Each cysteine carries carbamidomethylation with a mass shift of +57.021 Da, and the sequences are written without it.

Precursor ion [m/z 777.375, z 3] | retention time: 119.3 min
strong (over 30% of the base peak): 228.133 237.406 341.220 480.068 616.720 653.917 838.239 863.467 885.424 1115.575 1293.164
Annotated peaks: 228.13 is b2, 341.22 is b3
Plausible peptides:
  VQILLSDNEEASPEPFIADNE, probability 0.60
Measured neutral mass: 2329.103 Da

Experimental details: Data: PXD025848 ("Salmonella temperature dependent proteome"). The specimen is from Salmonella enterica subsp. enterica serovar Typhimurium str. 14028S. Recorded for this sample: strain: 14028s (NCTC 12023); genotype: wild type; material: whole cell lysate; treatment: growth temperature 20 °C; medium: LB medium. Peptides were generated by digestion with trypsin. MS instrument: Q Exactive.